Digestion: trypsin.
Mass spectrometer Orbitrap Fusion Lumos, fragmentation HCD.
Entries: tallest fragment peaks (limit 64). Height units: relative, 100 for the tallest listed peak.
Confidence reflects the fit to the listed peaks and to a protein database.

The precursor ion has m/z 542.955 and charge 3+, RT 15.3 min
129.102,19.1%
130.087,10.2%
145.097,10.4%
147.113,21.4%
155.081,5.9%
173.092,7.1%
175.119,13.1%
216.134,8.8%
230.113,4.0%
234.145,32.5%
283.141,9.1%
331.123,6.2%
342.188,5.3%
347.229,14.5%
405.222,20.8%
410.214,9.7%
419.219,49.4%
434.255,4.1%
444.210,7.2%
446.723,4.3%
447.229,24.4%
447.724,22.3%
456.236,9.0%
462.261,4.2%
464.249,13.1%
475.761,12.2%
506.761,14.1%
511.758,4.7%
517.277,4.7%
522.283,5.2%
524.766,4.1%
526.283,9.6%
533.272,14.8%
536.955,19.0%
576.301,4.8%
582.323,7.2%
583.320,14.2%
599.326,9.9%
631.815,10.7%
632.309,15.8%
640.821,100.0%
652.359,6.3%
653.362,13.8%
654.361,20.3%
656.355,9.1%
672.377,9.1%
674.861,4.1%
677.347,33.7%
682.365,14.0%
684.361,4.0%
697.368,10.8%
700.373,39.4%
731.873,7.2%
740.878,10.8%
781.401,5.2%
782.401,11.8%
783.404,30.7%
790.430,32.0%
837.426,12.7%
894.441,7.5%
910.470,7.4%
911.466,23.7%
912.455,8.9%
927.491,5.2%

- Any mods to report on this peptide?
  No modification to report.

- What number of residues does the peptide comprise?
  Residues: 15.

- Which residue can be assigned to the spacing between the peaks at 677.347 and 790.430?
  The two peaks differ by 113.083; this matches leucine or isoleucine (L/I), residue mass 113.084.

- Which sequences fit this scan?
  RGQVTGTHLTNDISK (near certain)

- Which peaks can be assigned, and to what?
  y1-H2O at 129.102, y1-NH3 at 130.087, y1 at 147.113, y2-H2O at 216.134, y2 at 234.145, internal-TND at 331.123, b3 at 342.188, y3 at 347.229, b8-H2O(2+) at 410.214, b8(2+) at 419.219, internal-LTND at 444.210, y8(2+) at 464.249, b9(2+) at 475.761, b10-H2O(2+) at 517.277, b10(2+) at 526.283, prec-H2O(3+) at 536.955, y5 at 576.301, b6 at 599.326, b12-H2O(2+) at 631.815, b12-NH3(2+) at 632.309, b12(2+) at 640.821, a7 at 672.377, y6 at 677.347, b7-H2O at 682.365, b13(2+) at 697.368, b7 at 700.373, b14-H2O(2+) at 731.873, b14(2+) at 740.878, y7 at 790.430, b8 at 837.426, y8-NH3 at 910.470, y8 at 927.491

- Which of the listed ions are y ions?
  y1, y2, y3, y5, y6, y7 and y8.

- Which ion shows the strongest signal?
  The peak at m/z 640.821 belongs to b12(2+), i.e. the first 12 residues (RGQVTGTHLTND), charge 2+.